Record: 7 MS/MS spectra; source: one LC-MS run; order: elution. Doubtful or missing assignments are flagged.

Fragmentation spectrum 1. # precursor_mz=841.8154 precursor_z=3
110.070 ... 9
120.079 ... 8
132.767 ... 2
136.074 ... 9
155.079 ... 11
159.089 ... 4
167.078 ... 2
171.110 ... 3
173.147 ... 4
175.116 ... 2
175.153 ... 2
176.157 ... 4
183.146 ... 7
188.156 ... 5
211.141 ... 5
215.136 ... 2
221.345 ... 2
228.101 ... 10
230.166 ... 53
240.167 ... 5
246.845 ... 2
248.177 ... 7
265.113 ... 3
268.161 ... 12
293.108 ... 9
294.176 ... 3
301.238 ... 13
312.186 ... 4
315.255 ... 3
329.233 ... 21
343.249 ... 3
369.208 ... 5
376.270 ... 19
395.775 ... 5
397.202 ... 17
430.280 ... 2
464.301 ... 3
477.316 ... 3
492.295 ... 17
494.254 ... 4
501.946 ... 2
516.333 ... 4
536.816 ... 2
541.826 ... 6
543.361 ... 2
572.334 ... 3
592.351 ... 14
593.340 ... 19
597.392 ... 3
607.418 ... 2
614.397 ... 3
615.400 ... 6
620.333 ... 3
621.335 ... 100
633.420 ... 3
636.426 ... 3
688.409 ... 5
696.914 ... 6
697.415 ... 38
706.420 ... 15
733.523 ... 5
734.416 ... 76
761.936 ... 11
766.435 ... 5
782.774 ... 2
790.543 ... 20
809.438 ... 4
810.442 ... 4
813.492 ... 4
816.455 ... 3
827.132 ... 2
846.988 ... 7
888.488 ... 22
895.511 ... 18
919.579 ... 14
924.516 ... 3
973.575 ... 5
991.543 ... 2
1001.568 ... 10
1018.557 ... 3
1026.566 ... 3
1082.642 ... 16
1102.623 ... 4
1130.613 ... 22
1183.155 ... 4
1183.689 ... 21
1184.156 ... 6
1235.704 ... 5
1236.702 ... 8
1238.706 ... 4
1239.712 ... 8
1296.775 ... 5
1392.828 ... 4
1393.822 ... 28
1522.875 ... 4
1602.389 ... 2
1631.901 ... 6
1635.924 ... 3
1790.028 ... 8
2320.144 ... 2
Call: [TMT6plex]-VYEIPGLEPITYEGK[TMT6plex]K[TMT6plex], 99%
Calculated monoisotopic mass: 2522.4605 Da; Precursor mass error: -14.3 ppm; Species: Mus musculus; Precursor neutral mass: 2522.424 Da; Residues whose order the peaks leave open: none
Fragment matches: Imm-Y 136.074, PG internal 155.079, GL internal 171.110, IP-CO internal 183.146, IP internal 211.141, IT internal 215.136, whole tag 230.166, TY internal 265.113, IPG internal 268.161, YE internal 293.108, PIT-H2O internal 294.176, a1 301.238, PIT internal 312.186, b1 329.233, y1 376.270, y3(2+) 395.775, EIPG internal 397.202, a2 464.301, b2 492.295, PGLEP internal 494.254, y5(2+) 541.826, y6(2+) 592.351, a3 593.340, b3 621.335, y8-H2O(2+) 688.409, y8(2+) 697.415, a4 706.420, y2 733.523, b4 734.416, y9(2+) 761.936, y3 790.543, y11(2+) 846.988, b6 888.488, y12(2+) 895.511, y4 919.579, a7 973.575, b7 1001.568, y5 1082.642, a8 1102.623, b8 1130.613, y6 1183.689, y7 1296.775, y8 1393.822, y9 1522.875, y12 1790.028

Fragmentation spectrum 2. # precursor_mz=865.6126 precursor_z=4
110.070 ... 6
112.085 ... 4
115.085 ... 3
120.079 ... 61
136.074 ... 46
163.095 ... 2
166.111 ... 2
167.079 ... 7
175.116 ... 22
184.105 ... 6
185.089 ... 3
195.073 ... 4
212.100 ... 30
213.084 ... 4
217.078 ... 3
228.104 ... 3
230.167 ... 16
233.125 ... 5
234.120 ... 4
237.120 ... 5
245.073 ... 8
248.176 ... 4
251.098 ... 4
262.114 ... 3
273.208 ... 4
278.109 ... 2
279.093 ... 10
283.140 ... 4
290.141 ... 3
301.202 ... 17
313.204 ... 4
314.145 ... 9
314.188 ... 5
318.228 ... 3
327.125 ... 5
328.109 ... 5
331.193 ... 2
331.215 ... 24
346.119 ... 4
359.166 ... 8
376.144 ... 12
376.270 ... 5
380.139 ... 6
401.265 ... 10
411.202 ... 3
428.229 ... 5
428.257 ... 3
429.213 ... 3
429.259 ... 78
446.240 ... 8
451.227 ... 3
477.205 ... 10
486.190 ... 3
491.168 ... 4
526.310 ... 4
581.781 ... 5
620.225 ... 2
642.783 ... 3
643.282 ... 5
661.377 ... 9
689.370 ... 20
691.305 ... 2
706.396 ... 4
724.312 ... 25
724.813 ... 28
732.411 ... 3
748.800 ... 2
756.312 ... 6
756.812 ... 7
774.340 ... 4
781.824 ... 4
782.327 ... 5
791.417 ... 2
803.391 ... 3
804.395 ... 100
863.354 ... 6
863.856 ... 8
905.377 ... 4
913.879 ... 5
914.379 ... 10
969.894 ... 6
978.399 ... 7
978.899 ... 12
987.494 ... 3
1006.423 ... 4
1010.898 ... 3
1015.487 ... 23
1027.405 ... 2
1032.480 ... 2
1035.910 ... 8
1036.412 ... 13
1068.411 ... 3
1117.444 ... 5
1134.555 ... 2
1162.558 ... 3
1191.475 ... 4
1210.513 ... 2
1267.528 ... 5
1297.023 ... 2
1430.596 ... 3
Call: [TMT6plex]-AQPYDPNFYDETYDYGGFTMM[Oxidation]FDDRR, 45% / [TMT6plex]-AQPYDPNFYDETYDYGGFTM[Oxidation]MFDDRR, 45%
The doubt is over which residue is modified.
Species: Mus musculus; Precursor neutral mass: 3458.421 Da
Fragment matches for the leading candidate: Imm-R-NH3 112.085, Imm-F 120.079, Imm-Y 136.074, y2(2+) 166.111, y1 175.116, PN-CO internal 184.105, DP-CO internal 185.089, PN internal 212.100, DP internal 213.084, DE-CO internal 217.078, whole tag 230.167, NF-CO internal 234.120, DE internal 245.073, YD-CO internal 251.098, NF internal 262.114, a1 273.208, YGG internal 278.109, YD internal 279.093, b1 301.202, y2-H2O 313.204, y2-NH3 314.188, DPN internal 327.125, DET-H2O internal 328.109, y2 331.215, DET internal 346.119, PNF internal 359.166, PYD internal 376.144, TYD internal 380.139, a2 401.265, y3-H2O 428.229, y3-NH3 429.213, b2 429.259, y3 446.240, b3 526.310, a4 661.377, b4 689.370, y5-NH3 691.305, y12-CH4SO(2+) 724.312, y12-CH4SO(2+) iso1 724.813, y12(2+) 756.312, y12(2+) iso1 756.812, b5 804.395, a7 987.494, b7 1015.487, a8 1134.555, b8 1162.558

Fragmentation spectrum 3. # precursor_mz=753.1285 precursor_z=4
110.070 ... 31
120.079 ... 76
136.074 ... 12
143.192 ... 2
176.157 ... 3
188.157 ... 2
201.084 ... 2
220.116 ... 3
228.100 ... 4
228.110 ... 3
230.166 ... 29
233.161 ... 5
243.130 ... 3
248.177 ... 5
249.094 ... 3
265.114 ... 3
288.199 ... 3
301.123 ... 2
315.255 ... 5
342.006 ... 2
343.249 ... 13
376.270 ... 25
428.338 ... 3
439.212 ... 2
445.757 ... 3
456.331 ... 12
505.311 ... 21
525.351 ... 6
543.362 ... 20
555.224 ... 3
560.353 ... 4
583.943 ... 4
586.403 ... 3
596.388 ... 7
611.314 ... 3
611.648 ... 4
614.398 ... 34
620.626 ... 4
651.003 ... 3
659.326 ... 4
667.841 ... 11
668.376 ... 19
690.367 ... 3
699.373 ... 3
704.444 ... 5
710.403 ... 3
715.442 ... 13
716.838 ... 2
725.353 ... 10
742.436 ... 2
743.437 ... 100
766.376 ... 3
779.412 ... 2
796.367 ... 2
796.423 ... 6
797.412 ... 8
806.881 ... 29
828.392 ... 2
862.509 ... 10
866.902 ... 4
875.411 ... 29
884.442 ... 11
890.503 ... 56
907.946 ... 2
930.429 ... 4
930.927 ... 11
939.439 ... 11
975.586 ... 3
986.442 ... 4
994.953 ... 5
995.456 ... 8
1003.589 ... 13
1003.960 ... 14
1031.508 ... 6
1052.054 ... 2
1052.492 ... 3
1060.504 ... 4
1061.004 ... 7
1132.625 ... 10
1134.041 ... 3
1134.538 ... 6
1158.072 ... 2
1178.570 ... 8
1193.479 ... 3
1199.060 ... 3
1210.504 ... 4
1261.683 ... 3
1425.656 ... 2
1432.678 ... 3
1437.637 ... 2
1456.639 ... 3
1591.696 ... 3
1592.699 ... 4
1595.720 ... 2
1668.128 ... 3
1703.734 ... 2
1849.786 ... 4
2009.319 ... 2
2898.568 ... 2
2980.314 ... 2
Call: [TMT6plex]-LLSAEFLEQHYDRFFSEYEK[TMT6plex], 99%
Calculated monoisotopic mass: 3008.5326 Da; Precursor mass error: -15.8 ppm; Species: Mus musculus; Precursor neutral mass: 3008.485 Da; Residues whose order the peaks leave open: none
Fragment matches: Imm-H 110.070, Imm-F 120.079, Imm-Y 136.074, AE internal 201.084, whole tag 230.166, LE internal 243.130, HY internal 301.123, a1 315.255, b1 343.249, y1 376.270, a2 428.338, b2 456.331, y2 505.311, b3-H2O 525.351, b3 543.362, y11(3+) 583.943, a4 586.403, b4-H2O 596.388, b13(3+) 611.314, b13(3+) iso1 611.648, b4 614.398, y8-NH3(2+) 659.326, y8(2+) 667.841, y3 668.376, b10-H2O(2+) 690.367, b10(2+) 699.373, a5 715.442, y9-NH3(2+) 716.838, y9(2+) 725.353, b5 743.437, y4 797.412, y10(2+) 806.881, a6 862.509, y11-NH3(2+) 866.902, y11(2+) 875.411, y5 884.442, b6 890.503, b13-NH3(2+) 907.946, y12-H2O(2+) 930.429, y12-NH3(2+) 930.927, y12(2+) 939.439, a7 975.586, y13-H2O(2+) 994.953, y13-NH3(2+) 995.456, b7 1003.589, y13(2+) 1003.960, y6 1031.508, y14(2+) 1060.504, y14(2+) iso1 1061.004, b8 1132.625, y15(2+) 1134.041, y15(2+) iso1 1134.538, y7 1178.570, y9-NH3 1432.678, y10-NH3 1595.720

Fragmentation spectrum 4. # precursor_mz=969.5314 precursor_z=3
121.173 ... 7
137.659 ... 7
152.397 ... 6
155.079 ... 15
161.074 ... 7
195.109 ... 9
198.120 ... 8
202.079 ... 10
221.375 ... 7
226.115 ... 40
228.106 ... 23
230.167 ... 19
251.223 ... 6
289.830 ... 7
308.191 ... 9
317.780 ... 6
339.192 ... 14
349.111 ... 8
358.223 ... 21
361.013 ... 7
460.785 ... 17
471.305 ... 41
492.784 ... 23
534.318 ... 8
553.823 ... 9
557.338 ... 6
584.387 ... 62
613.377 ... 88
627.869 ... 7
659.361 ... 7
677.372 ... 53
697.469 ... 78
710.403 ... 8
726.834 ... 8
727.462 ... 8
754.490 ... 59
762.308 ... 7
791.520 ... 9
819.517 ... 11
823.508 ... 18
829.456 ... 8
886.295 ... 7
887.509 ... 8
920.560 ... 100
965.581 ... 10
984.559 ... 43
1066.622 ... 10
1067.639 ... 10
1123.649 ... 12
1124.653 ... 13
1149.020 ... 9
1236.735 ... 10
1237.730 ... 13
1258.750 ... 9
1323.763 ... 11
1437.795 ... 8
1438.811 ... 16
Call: [TMT6plex]-QILLGPNTGLSGGM[Oxidation]PGALPPLPGK[TMT6plex]M[Oxidation], 98%
Calculated monoisotopic mass: 2905.6175 Da; Precursor mass error: -15.5 ppm; Species: Mus musculus; Precursor neutral mass: 2905.572 Da; Residues whose order the peaks leave open: P6-N7, M14-L18, P20-L21, P22-M25
Fragment matches: GP internal 155.079, PP internal 195.109, SGG internal 202.079, PGA internal 226.115, whole tag 230.167, LPP internal 308.191, y4(2+) 339.192, SGGM[Oxidation] internal 349.111, b1 358.223, y7-CH4SO(2+) 460.785, b2 471.305, y7(2+) 492.784, b3 584.387, y4-CH4SO 613.377, y4-H2O 659.361, y4 677.372, b4 697.469, b5 754.490, PPLPGK[TMT6plex] internal 819.517, y6-CH4SO 823.508, y6 887.509, y7-CH4SO 920.560, b7 965.581, y7 984.559, b8 1066.622, b9 1123.649, b9 iso1 1124.653, b10 1236.735, b10 iso1 1237.730, y11-CH4SO 1258.750, b11 1323.763, b13 1437.795

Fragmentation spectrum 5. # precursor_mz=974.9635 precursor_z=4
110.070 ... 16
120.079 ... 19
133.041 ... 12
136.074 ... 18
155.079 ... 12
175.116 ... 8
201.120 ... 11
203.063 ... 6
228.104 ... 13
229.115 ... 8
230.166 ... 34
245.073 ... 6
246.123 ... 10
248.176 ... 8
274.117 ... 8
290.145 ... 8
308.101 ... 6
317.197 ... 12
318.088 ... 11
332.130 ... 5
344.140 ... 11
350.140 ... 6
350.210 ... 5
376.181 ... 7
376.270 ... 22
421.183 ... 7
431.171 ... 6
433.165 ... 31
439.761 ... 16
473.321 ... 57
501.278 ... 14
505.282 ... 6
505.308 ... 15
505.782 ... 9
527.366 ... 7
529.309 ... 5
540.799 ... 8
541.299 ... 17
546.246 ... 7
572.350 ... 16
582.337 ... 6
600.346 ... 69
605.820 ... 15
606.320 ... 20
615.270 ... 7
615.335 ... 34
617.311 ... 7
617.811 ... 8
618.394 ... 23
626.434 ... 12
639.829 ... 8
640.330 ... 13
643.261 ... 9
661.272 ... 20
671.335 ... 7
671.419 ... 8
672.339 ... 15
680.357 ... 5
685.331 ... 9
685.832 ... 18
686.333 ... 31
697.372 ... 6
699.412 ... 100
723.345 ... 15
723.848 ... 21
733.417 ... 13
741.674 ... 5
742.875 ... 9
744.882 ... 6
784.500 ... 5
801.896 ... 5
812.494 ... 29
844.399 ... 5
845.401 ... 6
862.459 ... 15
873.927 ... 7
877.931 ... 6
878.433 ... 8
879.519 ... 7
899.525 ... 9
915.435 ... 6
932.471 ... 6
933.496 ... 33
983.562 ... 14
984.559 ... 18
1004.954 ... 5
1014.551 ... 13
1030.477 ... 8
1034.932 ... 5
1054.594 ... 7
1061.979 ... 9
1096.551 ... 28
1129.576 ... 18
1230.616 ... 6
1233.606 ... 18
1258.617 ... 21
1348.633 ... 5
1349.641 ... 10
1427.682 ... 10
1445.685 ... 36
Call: [TMT6plex]-FFK[TMT6plex]SDFEENGSM[Oxidation]DNVC[Carbamidomethyl]LFLNLANDPTIER, 90%
Calculated monoisotopic mass: 3895.8803 Da; Precursor mass error: -14.2 ppm; Species: Mus musculus; Precursor neutral mass: 3895.825 Da; Residues whose order the peaks leave open: F1-E7, G10-S11, M12-D13, V15-L21, N23-D24, P25-E28
Fragment matches: Imm-F 120.079, Imm-C(cam) 133.041, y1 175.116, whole tag 230.166, y5 615.335, b7(2+) 680.357, b8(2+) 744.882, b9(2+) 801.896, y7 844.399, y7 iso1 845.401, b11(2+) 873.927, y8 915.435, b13(2+) 1004.954, b14(2+) 1061.979
Likely co-fragmented peptide: [TMT6plex]-SPSVVISDDEPGYDLDLFC[Carbamidomethyl]IPNHYAEDLEK[TMT6plex] [z=4] - y1 376.270, b3 501.278, y2 505.308, b4 600.346, y3 618.394, b5 699.412, y4 733.417, b6 812.494, y5 862.459, b7 899.525, y6 933.496, b8 1014.551, y7 1096.551, b9 1129.576, y8 1233.606, b10 1258.617

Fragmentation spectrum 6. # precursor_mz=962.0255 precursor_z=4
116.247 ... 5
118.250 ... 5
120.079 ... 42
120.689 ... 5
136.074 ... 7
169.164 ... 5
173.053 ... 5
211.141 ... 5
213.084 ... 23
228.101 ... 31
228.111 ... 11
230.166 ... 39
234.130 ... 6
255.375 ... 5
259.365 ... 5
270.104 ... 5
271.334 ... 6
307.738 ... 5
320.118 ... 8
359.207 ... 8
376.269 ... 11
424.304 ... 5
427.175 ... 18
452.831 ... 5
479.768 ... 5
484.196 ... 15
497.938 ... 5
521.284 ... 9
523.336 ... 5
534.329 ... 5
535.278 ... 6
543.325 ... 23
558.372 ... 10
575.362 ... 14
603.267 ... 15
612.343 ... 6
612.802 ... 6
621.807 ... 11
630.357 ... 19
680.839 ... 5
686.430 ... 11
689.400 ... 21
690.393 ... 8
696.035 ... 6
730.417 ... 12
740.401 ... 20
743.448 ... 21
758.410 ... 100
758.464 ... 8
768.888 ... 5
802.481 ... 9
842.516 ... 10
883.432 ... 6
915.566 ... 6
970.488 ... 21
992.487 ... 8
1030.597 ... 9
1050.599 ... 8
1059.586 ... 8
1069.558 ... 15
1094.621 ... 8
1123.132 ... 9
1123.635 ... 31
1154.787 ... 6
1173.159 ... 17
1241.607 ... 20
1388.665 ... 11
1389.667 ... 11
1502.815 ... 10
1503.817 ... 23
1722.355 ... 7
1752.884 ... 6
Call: [TMT6plex]-ELASQPDVDGFLVGGASLK[TMT6plex]PEFVDIINAK[TMT6plex]Q, 90%
Calculated monoisotopic mass: 3844.1231 Da; Precursor mass error: -13.0 ppm; Species: Mus musculus; Precursor neutral mass: 3844.073 Da; Residues whose order the peaks leave open: L2-A3, P6-D7, D9-G10, L12-V13, G15-K19, P20-V23, A28-Q30
Fragment matches: Imm-F 120.079, whole tag 230.166, DGF internal 320.118, b1 359.207, PDVD internal 427.175, PDVDG internal 484.196, b3 543.325, SLK[TMT6plex] internal 558.372, y3 575.362, b4-H2O 612.343, b4 630.357, y4 689.400, a5 730.417, b5-H2O 740.401, b5 758.410, y5 802.481, y6 915.566, b7 970.488, y7 1030.597, b8 1069.558, y16(2+) 1094.621, y17(2+) 1123.132, b10 1241.607, b11 1388.665, b11 iso1 1389.667, y11 1502.815

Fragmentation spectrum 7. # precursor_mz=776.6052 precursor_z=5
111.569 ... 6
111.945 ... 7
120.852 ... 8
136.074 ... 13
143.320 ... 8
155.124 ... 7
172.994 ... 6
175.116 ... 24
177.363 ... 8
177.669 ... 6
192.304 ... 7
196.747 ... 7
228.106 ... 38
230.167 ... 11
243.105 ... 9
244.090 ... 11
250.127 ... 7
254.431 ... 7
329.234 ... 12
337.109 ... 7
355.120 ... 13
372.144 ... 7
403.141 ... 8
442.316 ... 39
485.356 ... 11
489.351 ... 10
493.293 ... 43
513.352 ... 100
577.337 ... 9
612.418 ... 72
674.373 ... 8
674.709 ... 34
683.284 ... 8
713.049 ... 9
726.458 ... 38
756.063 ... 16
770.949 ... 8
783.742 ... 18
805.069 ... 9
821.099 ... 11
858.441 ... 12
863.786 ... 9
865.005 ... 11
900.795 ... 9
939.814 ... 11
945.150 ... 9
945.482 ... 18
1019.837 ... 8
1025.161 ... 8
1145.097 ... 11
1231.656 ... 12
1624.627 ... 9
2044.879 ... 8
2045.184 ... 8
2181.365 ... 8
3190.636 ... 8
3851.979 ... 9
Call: [TMT6plex]-VLAVNQENEQLM[Oxidation]EDYEK[TMT6plex]LASDLLEWIRR, 90%
Calculated monoisotopic mass: 3878.0290 Da; Precursor mass error: -10.1 ppm; Species: Mus musculus; Precursor neutral mass: 3877.990 Da; Residues whose order the peaks leave open: Q6-D14, Y15-E16, K17-D21, L22-R27
Fragment matches: Imm-Y 136.074, y1 175.116, whole tag 230.167, NQ internal 243.105, EN internal 244.090, b1 329.234, NQE internal 372.144, b2 442.316, a3 485.356, y7(2+) 493.293, b3 513.352, b4 612.418, y14(3+) 674.373, b5 726.458, y12(2+) 865.005

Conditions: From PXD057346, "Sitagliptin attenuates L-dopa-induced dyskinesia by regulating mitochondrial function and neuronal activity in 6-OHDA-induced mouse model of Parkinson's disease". Species of origin: Mus musculus. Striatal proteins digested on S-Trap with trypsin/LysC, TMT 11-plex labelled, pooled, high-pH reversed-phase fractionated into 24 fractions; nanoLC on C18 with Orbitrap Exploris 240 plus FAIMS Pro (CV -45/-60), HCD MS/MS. Recorded for this sample: run type: fraction series; material: striatum; mixed conditions: vehicle + L-dopa and sitagliptin + L-dopa; fraction: fraction 11. The peptides come from proteins digested with trypsin. Acquisition details: instrument Orbitrap Exploris 240, fragmentation HCD.